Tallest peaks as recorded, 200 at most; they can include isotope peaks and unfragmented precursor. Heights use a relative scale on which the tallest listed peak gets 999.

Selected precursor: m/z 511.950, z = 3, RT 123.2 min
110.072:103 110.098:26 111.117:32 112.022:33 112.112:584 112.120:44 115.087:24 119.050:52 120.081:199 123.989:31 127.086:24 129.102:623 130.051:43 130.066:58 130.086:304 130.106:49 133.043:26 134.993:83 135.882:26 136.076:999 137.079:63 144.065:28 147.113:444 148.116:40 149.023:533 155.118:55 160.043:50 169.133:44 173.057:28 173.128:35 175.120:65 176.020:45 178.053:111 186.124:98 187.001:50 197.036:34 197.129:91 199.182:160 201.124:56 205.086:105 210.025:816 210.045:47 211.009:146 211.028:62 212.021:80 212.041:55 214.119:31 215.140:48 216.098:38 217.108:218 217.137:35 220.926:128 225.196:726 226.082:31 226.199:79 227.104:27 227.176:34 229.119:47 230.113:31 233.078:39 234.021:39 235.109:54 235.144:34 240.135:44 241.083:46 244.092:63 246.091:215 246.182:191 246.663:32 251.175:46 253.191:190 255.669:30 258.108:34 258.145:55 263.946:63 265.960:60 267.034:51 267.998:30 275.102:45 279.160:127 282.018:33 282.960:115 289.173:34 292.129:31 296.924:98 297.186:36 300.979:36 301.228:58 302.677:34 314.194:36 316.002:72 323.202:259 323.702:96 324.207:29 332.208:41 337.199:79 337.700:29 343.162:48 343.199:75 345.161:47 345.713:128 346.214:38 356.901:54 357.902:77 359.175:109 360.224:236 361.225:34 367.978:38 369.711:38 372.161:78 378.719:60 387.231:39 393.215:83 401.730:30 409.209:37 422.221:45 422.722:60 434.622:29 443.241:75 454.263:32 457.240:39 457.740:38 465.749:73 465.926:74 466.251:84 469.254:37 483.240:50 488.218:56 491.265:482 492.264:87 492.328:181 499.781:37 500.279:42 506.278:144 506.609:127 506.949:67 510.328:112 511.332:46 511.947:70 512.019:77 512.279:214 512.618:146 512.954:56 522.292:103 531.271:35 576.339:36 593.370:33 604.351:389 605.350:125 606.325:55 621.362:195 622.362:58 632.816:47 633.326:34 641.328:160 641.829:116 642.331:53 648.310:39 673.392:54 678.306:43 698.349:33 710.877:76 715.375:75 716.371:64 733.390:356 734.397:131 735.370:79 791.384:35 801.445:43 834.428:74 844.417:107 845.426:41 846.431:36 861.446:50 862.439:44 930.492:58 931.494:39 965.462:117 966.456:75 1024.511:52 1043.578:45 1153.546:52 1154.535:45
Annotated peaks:
* 136.076 = imm. Y
* 225.196 = a2
* 129.102 = y1-H2O
* 112.112 = a1
* 491.265 = y4
* 147.113 = y1
* 604.351 = y5
* 733.390 = y6
* 130.086 = y1-NH3
* 360.224 = y3
* 246.091 = internal-MN
* 246.182 = y2
* 253.191 = b2
* 641.328 = y10^2+
* 506.278 = precursor-NH3^3+
* 734.397 = y6 M+1
* 506.609 = precursor-NH3^3+ M+1
* 605.350 = y5 M+1
* 641.829 = y10^2+ M+1
* 510.328 = b4
* 359.175 = internal-LMN
* 844.417 = y7-NH3
* 522.292 = b8^2+
* 186.124 = internal-NV-CO
* 492.264 = y4 M+1
* 466.251 = b7^2+ M+1
* 226.199 = a2 M+1
* 337.199 = b5^2+
* 343.199 = y3-NH3
* 715.375 = y6-H2O
* 465.749 = b7^2+
* 511.947 = precursor^3+
* 716.371 = y6-H2O M+1
* 137.079 = imm. Y M+1
* 930.492 = b7
* 488.218 = internal-ELMN
* 258.145 = internal-KE
* 673.392 = b5
* 642.331 = y10^2+ M+2
* 1024.511 = y8
* 1153.546 = y9
* 861.446 = y7
* 632.816 = y10-NH3^2+
* 345.161 = internal-MNV
* 511.332 = b4 M+1
* 422.221 = y7-H2O^2+
* 1043.578 = b8
* 240.135 = internal-KE-H2O
* 801.445 = b6
* 845.426 = y7-NH3 M+1
* 148.116 = y1 M+1
* 457.240 = b7-NH3^2+
* 931.494 = b7 M+1
* 457.740 = b7-NH3^2+ M+1
* 846.431 = y7-NH3 M+2
* 302.677 = y5^2+
* 258.108 = internal-QE
* 361.225 = y3 M+1
* 246.663 = b4-H2O^2+
* 214.119 = internal-NV
* 292.129 = internal-YQ
* 230.113 = internal-QE-CO
* 255.669 = b4^2+
* 337.700 = b5^2+ M+1
Best match: [Delta:H(2)C(2)]-LLKEYQELMNVK
Posterior probability: 45%
Also possible: -

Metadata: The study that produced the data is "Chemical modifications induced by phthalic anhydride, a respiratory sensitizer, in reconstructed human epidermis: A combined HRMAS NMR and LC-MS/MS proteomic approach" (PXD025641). Material from Homo sapiens was analysed. Enzyme used for proteolysis: trypsin. Note that the instrument was Q Exactive HF.